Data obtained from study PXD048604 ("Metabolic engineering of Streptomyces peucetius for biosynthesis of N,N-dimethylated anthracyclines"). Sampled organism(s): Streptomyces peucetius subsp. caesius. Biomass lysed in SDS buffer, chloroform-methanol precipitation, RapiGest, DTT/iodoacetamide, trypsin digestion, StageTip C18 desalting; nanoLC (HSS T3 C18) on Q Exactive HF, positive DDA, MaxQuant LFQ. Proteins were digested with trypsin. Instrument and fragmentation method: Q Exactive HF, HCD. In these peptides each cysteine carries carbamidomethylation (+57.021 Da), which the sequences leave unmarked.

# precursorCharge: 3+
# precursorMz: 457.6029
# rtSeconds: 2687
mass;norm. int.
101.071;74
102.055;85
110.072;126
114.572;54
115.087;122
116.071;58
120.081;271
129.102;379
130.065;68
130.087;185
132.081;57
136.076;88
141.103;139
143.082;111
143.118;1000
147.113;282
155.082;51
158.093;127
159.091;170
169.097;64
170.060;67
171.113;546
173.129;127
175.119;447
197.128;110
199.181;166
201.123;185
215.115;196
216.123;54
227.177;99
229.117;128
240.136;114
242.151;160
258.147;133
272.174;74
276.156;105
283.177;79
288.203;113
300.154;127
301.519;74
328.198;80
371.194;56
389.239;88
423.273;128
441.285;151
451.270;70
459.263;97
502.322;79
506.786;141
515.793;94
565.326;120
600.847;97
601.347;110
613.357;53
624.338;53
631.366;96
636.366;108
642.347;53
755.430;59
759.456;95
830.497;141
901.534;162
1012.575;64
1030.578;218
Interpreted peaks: y1 +K at 147.113; y2 +E at 276.156; y3 +L at 389.239; y4 +I at 502.322; y5 +E at 631.366; y6 +K at 759.456; y7 +A at 830.497; y8 +A at 901.534; y8^2+ at 451.270; y9 +E at 1030.578; y9^2+ at 515.793; y10^2+ +V at 565.326; y11^2+ +A at 600.847; y12^2+ +A at 636.366; b2 +VA at 171.113; b3 +A at 242.151; y1-H2O at 129.102; y1-NH3 at 130.087; y2-H2O at 258.147; y5-H2O at 613.357; y9-H2O at 1012.575; y9-H2O^2+ at 506.786; a2 at 143.118; int(AA-CO) at 115.087; int(AA) at 143.082; int(IL-CO) at 199.181; int(VE-CO) at 201.123; int(IL) at 227.177; int(VE) at 229.117; int(AVE) at 300.154; int(AAVE) at 371.194; Imm-E at 102.055; y11^2+ M+1 at 601.347
Peptide: VAAVEAAKEILEK
How sure: high, 99%
Mods: none
Molecular formula: C61H107N15O20
Mass error: +3.8 ppm
Cleavages seen: 12 of 12
Residues the ladder does not order: none